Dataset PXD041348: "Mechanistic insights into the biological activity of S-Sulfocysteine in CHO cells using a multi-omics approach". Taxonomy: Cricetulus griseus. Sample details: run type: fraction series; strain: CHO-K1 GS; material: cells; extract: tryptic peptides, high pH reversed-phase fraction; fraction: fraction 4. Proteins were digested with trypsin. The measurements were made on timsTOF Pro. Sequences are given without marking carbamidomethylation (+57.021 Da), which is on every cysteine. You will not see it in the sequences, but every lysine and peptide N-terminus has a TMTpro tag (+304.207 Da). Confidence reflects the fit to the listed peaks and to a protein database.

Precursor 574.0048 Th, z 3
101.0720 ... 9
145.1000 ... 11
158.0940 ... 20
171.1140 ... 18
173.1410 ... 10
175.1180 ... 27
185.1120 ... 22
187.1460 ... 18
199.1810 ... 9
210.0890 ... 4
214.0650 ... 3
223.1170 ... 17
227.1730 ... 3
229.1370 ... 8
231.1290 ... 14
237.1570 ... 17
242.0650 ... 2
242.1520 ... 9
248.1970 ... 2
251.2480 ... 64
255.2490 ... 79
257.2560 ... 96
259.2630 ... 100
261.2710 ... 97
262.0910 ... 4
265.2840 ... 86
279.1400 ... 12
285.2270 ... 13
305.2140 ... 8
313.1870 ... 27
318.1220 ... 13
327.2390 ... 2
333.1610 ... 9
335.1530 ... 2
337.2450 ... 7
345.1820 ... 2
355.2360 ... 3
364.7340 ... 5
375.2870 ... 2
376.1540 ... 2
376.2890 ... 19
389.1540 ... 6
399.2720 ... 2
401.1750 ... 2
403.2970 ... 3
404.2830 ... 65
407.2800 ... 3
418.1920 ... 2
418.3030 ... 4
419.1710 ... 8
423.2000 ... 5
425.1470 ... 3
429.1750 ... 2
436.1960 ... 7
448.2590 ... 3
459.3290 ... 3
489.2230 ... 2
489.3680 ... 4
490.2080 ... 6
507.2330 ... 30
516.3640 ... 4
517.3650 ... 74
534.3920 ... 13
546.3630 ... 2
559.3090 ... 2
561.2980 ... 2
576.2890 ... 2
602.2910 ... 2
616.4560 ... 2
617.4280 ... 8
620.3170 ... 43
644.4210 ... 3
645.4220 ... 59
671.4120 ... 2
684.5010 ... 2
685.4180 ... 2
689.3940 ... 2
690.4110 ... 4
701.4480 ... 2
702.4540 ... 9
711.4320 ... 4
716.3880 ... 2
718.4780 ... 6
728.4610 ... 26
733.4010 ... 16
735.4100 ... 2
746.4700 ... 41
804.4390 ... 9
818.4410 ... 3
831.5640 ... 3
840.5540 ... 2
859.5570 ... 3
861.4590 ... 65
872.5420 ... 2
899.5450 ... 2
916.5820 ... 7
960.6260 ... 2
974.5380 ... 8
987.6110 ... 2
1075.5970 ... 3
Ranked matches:
1) VLQTLGALLATCR (confidence 0.99)
Modified residues: only the fixed ones | Molecular formula: C69[13C]7H135N19[15N]2O21S | Share of listed intensity explained: 41% | Backbone bonds with an ion: 12 of 12 | Precursor neutral mass: 1718.993 Da | Residues whose order the peaks leave open: none
Peak annotations: 175.1180 y1, 335.1530 y2, 436.1960 y3, 507.2330 y4, 620.3170 y5, 733.4010 y6, 804.4390 y7, 861.4590 y8, 974.5380 y9, 1075.5970 y10, 404.2830 b1, 517.3650 b2, 645.4220 b3, 746.4700 b4, 859.5570 b5, 916.5820 b6, 987.6110 b7, 158.0940 y1-NH3, 318.1220 y2-NH3, 418.1920 y3-H2O, 419.1710 y3-NH3, 210.0890 y3-NH3++, 489.2230 y4-H2O, 490.2080 y4-NH3, 728.4610 b4-H2O, 899.5450 b6-NH3, 376.2890 a1, 489.3680 a2, 617.4280 a3, 718.4780 a4, 831.5640 a5, 355.2360 int(LGAL), 101.0720 immonium Q, 305.2140 tag ion